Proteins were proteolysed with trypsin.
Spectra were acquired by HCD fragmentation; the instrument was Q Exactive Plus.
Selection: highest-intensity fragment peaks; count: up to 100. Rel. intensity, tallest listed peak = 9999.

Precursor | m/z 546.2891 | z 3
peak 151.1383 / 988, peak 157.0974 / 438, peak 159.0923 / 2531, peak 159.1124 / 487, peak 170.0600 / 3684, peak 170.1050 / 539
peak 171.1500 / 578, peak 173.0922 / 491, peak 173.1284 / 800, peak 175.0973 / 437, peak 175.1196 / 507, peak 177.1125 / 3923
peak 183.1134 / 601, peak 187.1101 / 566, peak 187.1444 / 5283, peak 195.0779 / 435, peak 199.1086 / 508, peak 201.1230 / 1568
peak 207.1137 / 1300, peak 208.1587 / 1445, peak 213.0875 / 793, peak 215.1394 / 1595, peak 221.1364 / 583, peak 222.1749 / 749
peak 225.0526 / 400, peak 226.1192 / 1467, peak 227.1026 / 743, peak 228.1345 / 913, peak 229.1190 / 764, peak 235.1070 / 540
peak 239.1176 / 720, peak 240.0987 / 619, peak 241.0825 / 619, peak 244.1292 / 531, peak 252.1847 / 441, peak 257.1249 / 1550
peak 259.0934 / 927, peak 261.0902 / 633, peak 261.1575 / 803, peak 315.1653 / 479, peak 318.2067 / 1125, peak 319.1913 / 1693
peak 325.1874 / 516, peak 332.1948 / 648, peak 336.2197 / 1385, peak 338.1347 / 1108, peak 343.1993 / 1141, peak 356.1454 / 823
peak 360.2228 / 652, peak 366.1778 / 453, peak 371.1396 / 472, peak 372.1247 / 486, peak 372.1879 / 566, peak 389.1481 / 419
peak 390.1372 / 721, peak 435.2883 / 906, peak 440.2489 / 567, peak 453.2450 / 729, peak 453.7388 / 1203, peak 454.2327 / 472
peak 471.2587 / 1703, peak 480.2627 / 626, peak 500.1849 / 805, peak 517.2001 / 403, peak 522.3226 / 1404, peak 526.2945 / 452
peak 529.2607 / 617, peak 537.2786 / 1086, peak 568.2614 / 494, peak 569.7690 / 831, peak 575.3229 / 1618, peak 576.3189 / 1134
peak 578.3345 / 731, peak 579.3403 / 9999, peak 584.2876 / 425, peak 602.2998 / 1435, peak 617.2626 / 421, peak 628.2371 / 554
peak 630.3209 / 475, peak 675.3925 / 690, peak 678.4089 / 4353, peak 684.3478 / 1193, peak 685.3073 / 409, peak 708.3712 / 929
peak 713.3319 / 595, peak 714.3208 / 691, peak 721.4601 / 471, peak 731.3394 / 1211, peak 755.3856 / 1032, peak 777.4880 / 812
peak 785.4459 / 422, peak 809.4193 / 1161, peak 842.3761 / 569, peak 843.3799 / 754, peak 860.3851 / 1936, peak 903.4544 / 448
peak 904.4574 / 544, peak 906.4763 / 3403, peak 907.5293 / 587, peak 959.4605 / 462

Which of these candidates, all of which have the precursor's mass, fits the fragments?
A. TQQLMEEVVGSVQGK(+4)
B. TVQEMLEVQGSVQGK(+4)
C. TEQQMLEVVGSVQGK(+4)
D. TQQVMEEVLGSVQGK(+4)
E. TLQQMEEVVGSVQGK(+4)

TLQQMEEVVGSVQGK(+4), choice E.

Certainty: near certain, 99%
Fragment annotation:
- y(1), 151.1383
- a(2), 187.1444
- y(2), 208.1587
- b(2), 215.1394
- int(VGS-H2O), 226.1192
- int(VGS), 244.1292
- int(SVQ), 315.1653
- y(3)-H2O, 318.2067
- y(3)-NH3, 319.1913
- b(3)-H2O, 325.1874
- y(3), 336.2197
- b(3), 343.1993
- int(QME-H2O), 371.1396
- int(MEE-H2O), 372.1247
- int(GSVQ), 372.1879
- int(QME), 389.1481
- int(MEE), 390.1372
- y(4), 435.2883
- b(4)-H2O, 453.2450
- b(4)-NH3, 454.2327
- b(4), 471.2587
- y(5), 522.3226
- y(6), 579.3403
- b(5)-H2O, 584.2876
- b(5), 602.2998
- y(7), 678.4089
- b(6)-H2O, 713.3319
- b(6)-NH3, 714.3208
- b(6), 731.3394
- y(8), 777.4880
- b(7)-H2O, 842.3761
- b(7), 860.3851
- b(8), 959.4605